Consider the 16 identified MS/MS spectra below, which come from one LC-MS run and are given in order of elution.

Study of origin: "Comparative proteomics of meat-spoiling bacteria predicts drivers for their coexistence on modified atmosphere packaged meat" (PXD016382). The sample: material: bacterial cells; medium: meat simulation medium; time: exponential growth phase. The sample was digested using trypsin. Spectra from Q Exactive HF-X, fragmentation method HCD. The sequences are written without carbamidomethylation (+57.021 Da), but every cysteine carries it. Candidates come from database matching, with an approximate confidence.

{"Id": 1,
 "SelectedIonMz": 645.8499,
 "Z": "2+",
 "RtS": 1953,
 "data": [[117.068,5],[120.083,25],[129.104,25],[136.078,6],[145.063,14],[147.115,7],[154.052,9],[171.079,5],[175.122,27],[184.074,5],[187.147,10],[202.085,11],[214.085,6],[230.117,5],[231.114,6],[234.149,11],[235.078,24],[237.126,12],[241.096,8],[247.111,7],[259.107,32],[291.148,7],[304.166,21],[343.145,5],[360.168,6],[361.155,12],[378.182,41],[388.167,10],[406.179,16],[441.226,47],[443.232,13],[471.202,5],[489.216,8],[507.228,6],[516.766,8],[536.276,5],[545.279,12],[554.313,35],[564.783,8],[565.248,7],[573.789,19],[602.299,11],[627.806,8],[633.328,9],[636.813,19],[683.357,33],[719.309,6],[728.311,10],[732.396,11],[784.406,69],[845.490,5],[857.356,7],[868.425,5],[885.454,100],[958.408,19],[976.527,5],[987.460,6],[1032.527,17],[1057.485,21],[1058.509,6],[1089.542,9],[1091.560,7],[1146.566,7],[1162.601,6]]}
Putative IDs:
1. KADMIVANDVSK	0.90
Formula: C54H95N15O19S; Explained intensity: 9%; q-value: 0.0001; Measured neutral mass: 1289.685 Da; Stretches of unproven order: A7-V10
Peak labels: y1-H2O (129.104), y1 (147.115), y2 (234.149), y6 (633.328), y7 (732.396), y8 (845.490), y9 (976.527), y10 (1091.560), y11 (1162.601)
Likely also present: SGGGFTTEIHER/2 at m/z 645.82, with b2 (145.063), y1 (175.122), b3 (202.085), b4 (259.107), y2 (304.166), b5 (406.179), y3 (441.226), b6 (507.228), y4 (554.313), y5 (683.357), y6 (784.406), y7 (885.454), b10 (987.460), y8 (1032.527), y9 (1089.542), y10 (1146.566)

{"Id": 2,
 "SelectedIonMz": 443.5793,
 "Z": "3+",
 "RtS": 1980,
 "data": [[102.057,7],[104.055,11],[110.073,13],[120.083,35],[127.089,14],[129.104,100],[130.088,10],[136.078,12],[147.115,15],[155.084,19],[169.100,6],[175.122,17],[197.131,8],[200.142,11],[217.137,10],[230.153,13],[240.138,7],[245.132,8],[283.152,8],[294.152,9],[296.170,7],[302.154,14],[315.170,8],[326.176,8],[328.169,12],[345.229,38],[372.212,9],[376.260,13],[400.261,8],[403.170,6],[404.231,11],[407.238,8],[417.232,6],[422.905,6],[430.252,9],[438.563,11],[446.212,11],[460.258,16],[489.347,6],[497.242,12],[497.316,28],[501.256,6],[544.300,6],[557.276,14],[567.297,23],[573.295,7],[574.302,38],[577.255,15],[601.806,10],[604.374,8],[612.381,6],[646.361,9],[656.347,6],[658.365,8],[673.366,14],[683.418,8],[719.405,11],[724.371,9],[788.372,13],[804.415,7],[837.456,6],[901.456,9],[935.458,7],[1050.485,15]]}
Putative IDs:
1. (pyro)-QKEQIDDITKK	0.90
Formula: C57H97N15O21; Explained intensity: 23%; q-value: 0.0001; Measured neutral mass: 1327.716 Da; Stretches of unproven order: Q1-K2, E3-Q4, T9-K10
Peak labels: immonium E (102.057), y1-H2O (129.104), y1-NH3 (130.088), y1 (147.115), b2 (240.138), y3 (376.260), y4 (489.347), b4 (497.242), y5 (604.374), y6 (719.405), b8-H2O (935.458)
Likely also present: KGPFIDEHLM(ox)K/3 at m/z 444.24, with y2 (294.152), y3 (407.238), b4 (430.252), y4 (544.300), b6 (658.365), y6 (788.372), y7 (901.456)

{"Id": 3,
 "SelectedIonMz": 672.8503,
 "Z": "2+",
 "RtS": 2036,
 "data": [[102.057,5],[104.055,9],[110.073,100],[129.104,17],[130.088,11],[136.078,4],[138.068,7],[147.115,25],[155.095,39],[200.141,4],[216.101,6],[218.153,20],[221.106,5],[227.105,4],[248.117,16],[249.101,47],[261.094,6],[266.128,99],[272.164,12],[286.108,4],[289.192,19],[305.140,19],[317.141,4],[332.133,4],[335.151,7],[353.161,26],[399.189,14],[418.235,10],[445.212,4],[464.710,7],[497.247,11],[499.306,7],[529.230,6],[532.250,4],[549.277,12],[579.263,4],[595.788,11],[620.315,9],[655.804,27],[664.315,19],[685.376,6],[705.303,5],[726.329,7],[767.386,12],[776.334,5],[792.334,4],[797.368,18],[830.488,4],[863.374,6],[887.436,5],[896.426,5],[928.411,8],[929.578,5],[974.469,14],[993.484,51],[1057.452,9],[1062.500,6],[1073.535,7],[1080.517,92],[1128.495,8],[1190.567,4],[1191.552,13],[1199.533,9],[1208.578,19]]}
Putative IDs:
1. SAIVSSDGEPINR	0.90
Formula: C55H93N17O22; Explained intensity: 6%; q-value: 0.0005; Measured neutral mass: 1343.686 Da; Stretches of unproven order: S1-I3, S6-D7, G8-E9, P10-R13
Peak labels: immonium E (102.057), b3 (272.164), y4 (499.306), y6 (685.376), y8 (887.436), y9 (974.469), y10 (1073.535)
Likely also present: HQSPEFAMEAAK/2 at m/z 673.32, with y1 (147.115), y2 (218.153), b2 (266.128), y3 (289.192), b3 (353.161), y4 (418.235), y5 (549.277), b5 (579.263), y6 (620.315), b6 (726.329), y7 (767.386), b7 (797.368), y8 (896.426), b8 (928.411), y9 (993.484), b9 (1057.452), y10 (1080.517), b10 (1128.495), b11 (1199.533), y11 (1208.578)

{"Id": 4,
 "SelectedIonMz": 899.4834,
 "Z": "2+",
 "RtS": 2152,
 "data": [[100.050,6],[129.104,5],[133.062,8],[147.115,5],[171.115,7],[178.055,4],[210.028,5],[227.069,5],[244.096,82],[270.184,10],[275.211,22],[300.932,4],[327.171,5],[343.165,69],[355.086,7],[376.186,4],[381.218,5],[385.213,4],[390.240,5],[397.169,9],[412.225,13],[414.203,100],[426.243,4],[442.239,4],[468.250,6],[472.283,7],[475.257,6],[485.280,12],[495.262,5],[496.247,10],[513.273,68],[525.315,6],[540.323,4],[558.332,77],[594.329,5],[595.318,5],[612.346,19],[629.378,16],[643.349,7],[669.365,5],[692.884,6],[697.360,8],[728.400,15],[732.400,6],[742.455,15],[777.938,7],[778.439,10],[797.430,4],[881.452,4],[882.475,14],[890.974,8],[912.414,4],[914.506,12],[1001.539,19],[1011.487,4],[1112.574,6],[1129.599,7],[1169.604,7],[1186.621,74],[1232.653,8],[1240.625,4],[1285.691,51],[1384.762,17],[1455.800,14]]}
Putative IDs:
1. DQVAVVGQSGDLAPADKK	0.99
Formula: C76H128N22O28; Explained intensity: 84%; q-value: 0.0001; Measured neutral mass: 1796.952 Da; Stretches of unproven order: D1-Q2, G10-D11, P14-A15
Peak labels: y1-H2O (129.104), y1 (147.115), VA internal (171.115), b2-NH3 (227.069), b2 (244.096), VAV internal (270.184), y2 (275.211), b3 (343.165), y3 (390.240), PADK internal (412.225), b4 (414.203), a5 (485.280), b5-H2O (495.262), b5-NH3 (496.247), b5 (513.273), y5-H2O (540.323), y5 (558.332), b6-H2O (594.329), b6-NH3 (595.318), b6 (612.346), y13(2+) (643.349), b7 (669.365), y14(2+) (692.884), y15(2+) (728.400), y7 (742.455), y16(2+) (777.938), y16(2+) isotope (778.439), b8 (797.430), p-NH3(2+) (890.974), y9 (914.506), y10 (1001.539), y11-NH3 (1112.574), y11 (1129.599), b12 (1169.604), y12 (1186.621), b13 (1240.625), y13 (1285.691), y14 (1384.762), y15 (1455.800)

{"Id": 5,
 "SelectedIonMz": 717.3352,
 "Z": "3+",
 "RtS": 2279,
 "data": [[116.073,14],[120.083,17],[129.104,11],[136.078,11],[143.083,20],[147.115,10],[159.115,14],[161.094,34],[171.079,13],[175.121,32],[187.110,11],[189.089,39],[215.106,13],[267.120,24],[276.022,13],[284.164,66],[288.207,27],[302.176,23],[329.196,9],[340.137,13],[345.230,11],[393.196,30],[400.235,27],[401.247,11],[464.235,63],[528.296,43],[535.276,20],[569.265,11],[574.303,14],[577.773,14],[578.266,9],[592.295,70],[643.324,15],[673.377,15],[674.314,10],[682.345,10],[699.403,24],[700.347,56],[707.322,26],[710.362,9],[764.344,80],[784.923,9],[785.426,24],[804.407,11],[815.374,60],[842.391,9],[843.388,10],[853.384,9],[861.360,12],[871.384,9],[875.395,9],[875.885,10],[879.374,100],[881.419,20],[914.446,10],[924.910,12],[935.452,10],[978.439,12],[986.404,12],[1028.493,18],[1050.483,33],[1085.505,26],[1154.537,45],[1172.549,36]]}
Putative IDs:
1. STLVDGHGNFGSVDGDGAAAM(ox)R	0.99
Formula: C87H136N28O34S; Explained intensity: 75%; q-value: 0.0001; Measured neutral mass: 2148.984 Da; Stretches of unproven order: S1-T2, D5-H7, G8-N9, A20-M21
Peak labels: immonium F (120.083), AA internal (143.083), SV-CO internal (159.115), a2 (161.094), b2-H2O (171.079), y1 (175.121), SV internal (187.110), b2 (189.089), VD internal (215.106), b3-H2O (284.164), b3 (302.176), y3-CH4SO (329.196), y3 (393.196), y4-CH4SO (400.235), b4 (401.247), y4 (464.235), y6-CH4SO (528.296), y5 (535.276), b12-H2O(2+) (577.773), b12-NH3(2+) (578.266), y6 (592.295), y7-CH4SO (643.324), y8-CH4SO (700.347), y7 (707.322), b7 (710.362), y8 (764.344), y9-CH4SO (815.374), y9-H2O (861.360), y9 (879.374), b9 (881.419), y10-CH4SO (914.446), y19(2+) (924.910), y10 (978.439), b10 (1028.493), b11 (1085.505), b12-H2O (1154.537), b12 (1172.549)

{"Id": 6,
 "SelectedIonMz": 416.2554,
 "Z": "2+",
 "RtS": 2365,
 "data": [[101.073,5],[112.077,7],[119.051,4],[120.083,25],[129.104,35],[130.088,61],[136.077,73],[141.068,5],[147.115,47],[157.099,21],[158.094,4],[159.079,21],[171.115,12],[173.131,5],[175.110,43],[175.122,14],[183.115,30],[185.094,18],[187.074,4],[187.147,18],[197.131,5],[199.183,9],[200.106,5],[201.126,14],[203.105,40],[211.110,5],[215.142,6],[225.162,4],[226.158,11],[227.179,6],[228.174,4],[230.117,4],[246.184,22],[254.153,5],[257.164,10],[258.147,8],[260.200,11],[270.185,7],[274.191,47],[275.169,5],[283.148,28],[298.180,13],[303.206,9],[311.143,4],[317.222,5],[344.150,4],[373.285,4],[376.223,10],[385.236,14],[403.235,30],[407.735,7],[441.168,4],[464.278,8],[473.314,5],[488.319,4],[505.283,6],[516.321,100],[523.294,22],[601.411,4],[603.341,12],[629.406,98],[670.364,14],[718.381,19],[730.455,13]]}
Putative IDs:
1. TTILEVR	0.99
Formula: C36H66N10O12; Explained intensity: 39%; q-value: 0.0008; Measured neutral mass: 830.496 Da; Stretches of unproven order: none
Peak labels: y1-NH3 (158.094), a2 (175.110), y1 (175.122), b2-H2O (185.094), b2 (203.105), y2-NH3 (257.164), y2 (274.191), b3-H2O (298.180), y3 (403.235), y4 (516.321), y5 (629.406), y6 (730.455)

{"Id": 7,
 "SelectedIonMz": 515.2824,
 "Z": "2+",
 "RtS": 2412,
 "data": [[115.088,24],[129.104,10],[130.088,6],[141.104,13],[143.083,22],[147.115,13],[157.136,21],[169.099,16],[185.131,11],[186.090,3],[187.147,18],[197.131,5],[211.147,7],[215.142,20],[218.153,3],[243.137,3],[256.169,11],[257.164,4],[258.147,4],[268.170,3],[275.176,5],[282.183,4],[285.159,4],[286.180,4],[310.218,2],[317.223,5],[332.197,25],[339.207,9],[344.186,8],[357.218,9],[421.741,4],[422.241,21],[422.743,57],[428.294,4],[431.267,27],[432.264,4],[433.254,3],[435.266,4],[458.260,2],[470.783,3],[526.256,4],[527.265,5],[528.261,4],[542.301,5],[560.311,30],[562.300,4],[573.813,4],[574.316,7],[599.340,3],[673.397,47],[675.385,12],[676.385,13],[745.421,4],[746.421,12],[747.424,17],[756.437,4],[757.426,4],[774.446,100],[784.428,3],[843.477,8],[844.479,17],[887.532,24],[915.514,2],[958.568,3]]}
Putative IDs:
1. NGAMEVPAIK	0.90
Formula: C44H76N12O14S; Explained intensity: 4%; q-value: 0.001; Measured neutral mass: 1028.550 Da; Stretches of unproven order: G2-V6, P7-I9
Peak labels: y1-NH3 (130.088), y1 (147.115), y4 (428.294), y9(2+) (458.260), y9 (915.514)

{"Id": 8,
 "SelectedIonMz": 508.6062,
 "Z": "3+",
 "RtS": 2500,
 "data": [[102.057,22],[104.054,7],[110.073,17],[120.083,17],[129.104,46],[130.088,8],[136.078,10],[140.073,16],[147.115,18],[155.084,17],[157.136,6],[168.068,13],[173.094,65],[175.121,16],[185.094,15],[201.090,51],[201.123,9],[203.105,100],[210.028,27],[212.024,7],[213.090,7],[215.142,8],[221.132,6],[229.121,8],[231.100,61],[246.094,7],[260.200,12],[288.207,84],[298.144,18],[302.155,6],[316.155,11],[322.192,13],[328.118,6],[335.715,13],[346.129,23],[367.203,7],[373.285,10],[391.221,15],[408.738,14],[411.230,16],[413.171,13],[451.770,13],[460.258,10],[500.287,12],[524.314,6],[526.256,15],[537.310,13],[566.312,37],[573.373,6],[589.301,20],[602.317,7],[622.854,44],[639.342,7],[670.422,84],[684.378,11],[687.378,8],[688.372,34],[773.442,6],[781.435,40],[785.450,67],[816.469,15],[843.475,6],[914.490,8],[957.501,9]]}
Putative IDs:
1. NGTENKVPFGLGYK	0.90
Formula: C69H106N18O21; Explained intensity: 16%; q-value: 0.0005; Measured neutral mass: 1522.797 Da; Stretches of unproven order: N1-V7, G10-L11, G12-Y13
Peak labels: immonium E (102.057), immonium F (120.083), y1-H2O (129.104), y1-NH3 (130.088), immonium Y (136.078), y1 (147.115), y3 (367.203), y7(2+) (391.221), y5 (537.310), y6 (684.378), y7 (781.435)
Likely also present: TEDPAEILK/2 at m/z 508.27, with b2 (231.100), y2 (260.200), b3 (346.129), y3 (373.285), y6 (670.422), y7 (785.450), y8 (914.490)

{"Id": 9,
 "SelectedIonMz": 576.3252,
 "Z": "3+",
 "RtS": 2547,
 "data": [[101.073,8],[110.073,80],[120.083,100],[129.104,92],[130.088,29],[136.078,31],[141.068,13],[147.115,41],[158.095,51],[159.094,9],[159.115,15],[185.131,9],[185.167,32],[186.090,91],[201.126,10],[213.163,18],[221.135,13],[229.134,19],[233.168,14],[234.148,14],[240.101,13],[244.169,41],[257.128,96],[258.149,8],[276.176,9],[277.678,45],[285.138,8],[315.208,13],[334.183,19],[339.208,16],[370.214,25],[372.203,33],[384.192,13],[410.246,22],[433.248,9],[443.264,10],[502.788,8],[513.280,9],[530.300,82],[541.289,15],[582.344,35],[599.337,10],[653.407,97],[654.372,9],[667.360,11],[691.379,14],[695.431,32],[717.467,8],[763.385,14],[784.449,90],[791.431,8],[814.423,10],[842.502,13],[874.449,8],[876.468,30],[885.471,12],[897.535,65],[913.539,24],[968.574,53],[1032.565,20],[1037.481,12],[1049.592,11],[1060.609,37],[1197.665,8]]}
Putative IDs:
1. TRNPIIFAFHPSAQK	0.99
Formula: C80H123N23O20; Explained intensity: 41%; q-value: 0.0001; Measured neutral mass: 1725.954 Da; Stretches of unproven order: T1-N3, P4-I5, A13-Q14
Peak labels: immonium Q (101.073), immonium H (110.073), immonium F (120.083), y1-H2O (129.104), y1-NH3 (130.088), y1 (147.115), y2-NH3 (258.149), y6(2+) (334.183), b6-H2O(2+) (339.208), b3 (372.203), PSAQ internal (384.192), y4 (433.248), y5-NH3 (513.280), y5 (530.300), b5 (582.344), b10(2+) (599.337), y6 (667.360), b12(2+) (691.379), b6 (695.431), y7 (814.423), b7 (842.502), y8 (885.471), b8 (913.539), b9 (1060.609), b10 (1197.665)

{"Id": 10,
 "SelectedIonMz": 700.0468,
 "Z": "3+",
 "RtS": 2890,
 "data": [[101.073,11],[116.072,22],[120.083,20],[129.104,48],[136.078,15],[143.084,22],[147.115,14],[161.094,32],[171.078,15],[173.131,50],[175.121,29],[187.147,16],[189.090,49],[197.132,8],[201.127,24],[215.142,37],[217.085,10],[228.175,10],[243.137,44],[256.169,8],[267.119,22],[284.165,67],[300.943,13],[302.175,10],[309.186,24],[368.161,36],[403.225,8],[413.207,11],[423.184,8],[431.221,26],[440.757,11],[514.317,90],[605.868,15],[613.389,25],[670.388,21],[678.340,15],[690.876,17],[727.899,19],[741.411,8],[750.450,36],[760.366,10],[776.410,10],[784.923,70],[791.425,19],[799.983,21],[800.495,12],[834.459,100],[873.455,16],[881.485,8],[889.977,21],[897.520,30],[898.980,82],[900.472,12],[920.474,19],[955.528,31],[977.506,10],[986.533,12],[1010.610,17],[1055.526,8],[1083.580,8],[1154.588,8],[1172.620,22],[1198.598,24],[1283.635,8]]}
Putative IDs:
1. STIEVNDESLLFHVPNKR	0.99
Formula: C92H148N26O30; Explained intensity: 67%; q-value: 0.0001; Measured neutral mass: 2097.119 Da; Stretches of unproven order: S1-T2, S9-L10, P15-K17
Peak labels: immonium F (120.083), a2 (161.094), b2-H2O (171.078), SL-CO internal (173.131), y1 (175.121), TI-CO internal (187.147), b2 (189.090), VP internal (197.132), SL internal (201.127), TI internal (215.142), ES internal (217.085), IE internal (243.137), b3-H2O (284.165), b3 (302.175), a4 (403.225), b4-H2O (413.207), b4 (431.221), y7-NH3(2+) (440.757), y4 (514.317), y10(2+) (605.868), y5 (613.389), y11(2+) (670.388), y12(2+) (727.899), y6 (750.450), y13-NH3(2+) (776.410), y13(2+) (784.923), y14(2+) (834.459), y15-H2O(2+) (889.977), y7 (897.520), y15(2+) (898.980), y16(2+) (955.528), y8 (1010.610)

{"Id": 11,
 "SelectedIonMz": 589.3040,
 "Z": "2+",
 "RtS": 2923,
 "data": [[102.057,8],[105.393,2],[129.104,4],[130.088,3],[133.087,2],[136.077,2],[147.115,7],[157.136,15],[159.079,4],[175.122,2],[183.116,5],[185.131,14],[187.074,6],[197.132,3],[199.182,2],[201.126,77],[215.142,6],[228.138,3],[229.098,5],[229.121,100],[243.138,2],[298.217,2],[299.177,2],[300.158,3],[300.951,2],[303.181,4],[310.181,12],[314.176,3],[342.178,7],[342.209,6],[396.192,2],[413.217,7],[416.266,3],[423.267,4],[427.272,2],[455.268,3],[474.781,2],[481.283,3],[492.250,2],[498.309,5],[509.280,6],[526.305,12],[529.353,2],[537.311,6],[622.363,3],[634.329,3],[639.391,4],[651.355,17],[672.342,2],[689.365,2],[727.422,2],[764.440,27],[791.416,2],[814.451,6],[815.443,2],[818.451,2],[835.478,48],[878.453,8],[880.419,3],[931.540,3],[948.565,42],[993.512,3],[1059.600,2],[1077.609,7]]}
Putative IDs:
1. DALSDM(ox)ILGAR	0.90
Formula: C48H84N14O18S; Explained intensity: 8%; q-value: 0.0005; Measured neutral mass: 1176.593 Da; Stretches of unproven order: D1-A2, D5-M6, G9-A10
Peak labels: a2 (159.079), y1 (175.122), b2 (187.074), b3 (300.158), y3 (303.181), y4 (416.266), y5 (529.353), y7-CH4SO (727.422), y7 (791.416), y8-CH4SO (814.451), y8 (878.453)
Likely also present: VEIALNNIYK/2 at m/z 588.85, with y1 (147.115), b2 (229.121), y2 (310.181), b3 (342.209), y3 (423.267), y4 (537.311), y5 (651.355), y6 (764.440), y7 (835.478), y8 (948.565), y9 (1077.609)

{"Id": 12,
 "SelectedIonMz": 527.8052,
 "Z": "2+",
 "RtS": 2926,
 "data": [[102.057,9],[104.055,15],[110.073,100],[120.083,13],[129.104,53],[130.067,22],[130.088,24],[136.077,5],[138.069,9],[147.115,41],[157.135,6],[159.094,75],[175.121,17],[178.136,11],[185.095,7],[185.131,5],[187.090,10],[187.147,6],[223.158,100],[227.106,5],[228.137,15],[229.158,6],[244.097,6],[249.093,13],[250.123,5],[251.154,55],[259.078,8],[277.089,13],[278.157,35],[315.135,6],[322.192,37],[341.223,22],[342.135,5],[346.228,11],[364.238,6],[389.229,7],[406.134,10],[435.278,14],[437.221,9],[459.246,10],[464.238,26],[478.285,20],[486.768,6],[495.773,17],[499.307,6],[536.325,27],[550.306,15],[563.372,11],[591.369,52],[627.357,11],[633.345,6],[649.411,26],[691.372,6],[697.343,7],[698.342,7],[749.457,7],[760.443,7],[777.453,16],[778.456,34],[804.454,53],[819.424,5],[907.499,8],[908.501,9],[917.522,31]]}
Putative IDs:
1. HILNIWMK	0.99
Formula: C50H79N13O10S; Explained intensity: 61%; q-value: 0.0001; Measured neutral mass: 1053.596 Da; Stretches of unproven order: H1-I2
Peak labels: immonium M (104.055), immonium H (110.073), y1-H2O (129.104), y1-NH3 (130.088), y1 (147.115), immonium W (159.094), a2 (223.158), LN internal (228.137), b2 (251.154), y2 (278.157), ILN internal (341.223), b3-H2O (346.228), b3 (364.238), b6(2+) (389.229), y3 (464.238), b4 (478.285), a5 (563.372), b5 (591.369), y5 (691.372), a6 (749.457), b6 (777.453), y6 (804.454), b7 (908.501)
Likely also present: M(ox)EELTFLR/2 at m/z 527.77, with y1 (175.121), b2 (277.089), b3 (406.134), y3 (435.278), y4 (536.325), y5 (649.411), y6 (778.456), y7 (907.499)

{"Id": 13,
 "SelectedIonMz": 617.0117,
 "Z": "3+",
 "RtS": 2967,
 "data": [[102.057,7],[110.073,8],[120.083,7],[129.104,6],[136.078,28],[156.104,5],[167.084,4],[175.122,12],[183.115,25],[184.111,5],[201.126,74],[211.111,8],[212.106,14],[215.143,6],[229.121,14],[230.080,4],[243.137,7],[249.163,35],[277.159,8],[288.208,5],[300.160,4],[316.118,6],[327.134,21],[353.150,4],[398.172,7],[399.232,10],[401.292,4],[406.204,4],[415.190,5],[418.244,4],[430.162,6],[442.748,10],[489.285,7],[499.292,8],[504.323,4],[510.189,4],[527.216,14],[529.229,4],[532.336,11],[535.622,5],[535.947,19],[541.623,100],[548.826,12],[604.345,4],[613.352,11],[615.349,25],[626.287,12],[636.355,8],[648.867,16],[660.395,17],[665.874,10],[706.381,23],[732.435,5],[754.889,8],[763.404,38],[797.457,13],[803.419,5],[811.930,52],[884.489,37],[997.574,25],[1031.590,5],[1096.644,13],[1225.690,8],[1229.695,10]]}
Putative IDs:
1. YIELTPTGELDLASAKK	0.90
Formula: C83H137N19O28; Explained intensity: 16%; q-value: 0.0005; Measured neutral mass: 1848.013 Da; Stretches of unproven order: Y1-I2, P6-T7, G8-L10, D11-L12, A13-K17
Peak labels: immonium E (102.057), y1-H2O (129.104), immonium Y (136.078), a2 (249.163), b2 (277.159), b3 (406.204), y5 (504.323), y12(2+) (615.349), y13(2+) (665.874), y7 (732.435), y10 (1031.590), y12 (1229.695)

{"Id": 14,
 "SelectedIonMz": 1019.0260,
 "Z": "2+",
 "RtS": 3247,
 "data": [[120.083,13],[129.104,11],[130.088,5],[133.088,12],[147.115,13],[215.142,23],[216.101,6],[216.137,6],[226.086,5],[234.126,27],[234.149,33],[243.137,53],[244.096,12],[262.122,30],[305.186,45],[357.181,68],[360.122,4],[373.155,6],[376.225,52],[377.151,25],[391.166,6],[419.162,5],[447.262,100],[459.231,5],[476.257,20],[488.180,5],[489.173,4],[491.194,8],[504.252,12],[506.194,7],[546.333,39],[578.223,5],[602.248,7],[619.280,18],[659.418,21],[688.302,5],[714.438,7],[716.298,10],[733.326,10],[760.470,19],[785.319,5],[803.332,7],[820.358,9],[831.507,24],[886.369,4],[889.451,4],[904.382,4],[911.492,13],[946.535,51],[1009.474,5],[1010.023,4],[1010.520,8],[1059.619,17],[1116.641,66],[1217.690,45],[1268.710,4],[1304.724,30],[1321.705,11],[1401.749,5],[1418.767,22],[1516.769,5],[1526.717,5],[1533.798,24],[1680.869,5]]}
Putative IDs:
1. IENFDNSTGLDATLVAAASK	0.99
Formula: C87H141N23O33; Explained intensity: 91%; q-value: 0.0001; Measured neutral mass: 2036.037 Da; Stretches of unproven order: I1-E2
Peak labels: immonium F (120.083), y1-H2O (129.104), y1-NH3 (130.088), y1 (147.115), a2 (215.142), EN-CO internal (216.101), y2-H2O (216.137), EN-H2O internal (226.086), NF-CO internal (234.126), y2 (234.149), b2 (243.137), EN internal (244.096), NF internal (262.122), y3 (305.186), b3 (357.181), ENF-H2O internal (373.155), y4 (376.225), NFD internal (377.151), ENF internal (391.166), y5 (447.262), a4 (476.257), NFDN internal (491.194), b4 (504.252), ENFD internal (506.194), y6 (546.333), b5-NH3 (602.248), b5 (619.280), y7 (659.418), b6-NH3 (716.298), b6 (733.326), y8 (760.470), b7-NH3 (803.332), b7 (820.358), y9 (831.507), y18-NH3(2+) (889.451), b8-NH3 (904.382), y10 (946.535), p-H2O(2+) (1010.023), p-NH3(2+) (1010.520), y11 (1059.619), y12 (1116.641), y13 (1217.690), y14 (1304.724), y15-NH3 (1401.749), y15 (1418.767), y16-NH3 (1516.769), y16 (1533.798), y17 (1680.869)

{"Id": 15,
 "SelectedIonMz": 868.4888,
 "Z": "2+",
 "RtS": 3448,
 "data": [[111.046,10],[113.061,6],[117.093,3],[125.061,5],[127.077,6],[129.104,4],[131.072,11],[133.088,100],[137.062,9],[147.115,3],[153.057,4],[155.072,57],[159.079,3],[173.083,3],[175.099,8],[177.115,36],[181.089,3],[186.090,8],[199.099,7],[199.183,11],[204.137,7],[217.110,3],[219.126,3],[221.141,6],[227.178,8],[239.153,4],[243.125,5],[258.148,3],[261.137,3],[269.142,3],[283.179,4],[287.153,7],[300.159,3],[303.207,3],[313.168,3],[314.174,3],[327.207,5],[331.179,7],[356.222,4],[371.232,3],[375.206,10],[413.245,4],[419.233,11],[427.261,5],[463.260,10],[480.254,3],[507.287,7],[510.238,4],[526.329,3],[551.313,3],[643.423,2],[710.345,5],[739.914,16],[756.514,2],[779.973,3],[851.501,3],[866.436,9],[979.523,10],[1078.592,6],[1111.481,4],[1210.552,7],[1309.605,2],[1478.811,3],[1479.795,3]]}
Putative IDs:
1. TGVPGYNYQLLNLVGK	0.90
Formula: C80H126N20O23; Explained intensity: 9%; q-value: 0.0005; Measured neutral mass: 1734.963 Da; Stretches of unproven order: T1-G2, P4-Q9, L11-L13
Peak labels: y1-H2O (129.104), y1 (147.115), b2 (159.079), y2 (204.137), b3 (258.148), y3 (303.207), y6 (643.423), y13(2+) (739.914), y7 (756.514), y13 (1478.811)
Likely also present: ANLNNMVIGVTEGFEK/2 at m/z 868.45, with b2 (186.090), y4 (480.254), y6 (710.345), y8 (866.436), y9 (979.523), y10 (1078.592)

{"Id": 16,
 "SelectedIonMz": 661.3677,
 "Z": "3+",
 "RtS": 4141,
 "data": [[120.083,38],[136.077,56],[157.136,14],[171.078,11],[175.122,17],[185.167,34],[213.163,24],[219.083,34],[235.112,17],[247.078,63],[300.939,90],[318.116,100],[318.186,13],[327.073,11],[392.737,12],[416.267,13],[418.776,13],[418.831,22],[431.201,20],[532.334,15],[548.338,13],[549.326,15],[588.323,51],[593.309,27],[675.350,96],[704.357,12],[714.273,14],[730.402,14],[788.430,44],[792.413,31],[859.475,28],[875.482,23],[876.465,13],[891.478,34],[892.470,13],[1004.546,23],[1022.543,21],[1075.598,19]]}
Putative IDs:
1. IVDFLTGTIYAISGDIQR	0.90
Formula: C90H144N22O28; Explained intensity: 39%; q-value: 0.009; Measured neutral mass: 1981.081 Da; Stretches of unproven order: I1-V2, D3-I9, G14-D15, I16-Q17
Peak labels: immonium F (120.083), immonium Y (136.077), y1 (175.122), a2 (185.167), b2 (213.163), y3 (416.267), y5 (588.323), y6 (675.350), y7 (788.430), y8 (859.475), y16-H2O(2+) (876.465), y9 (1022.543)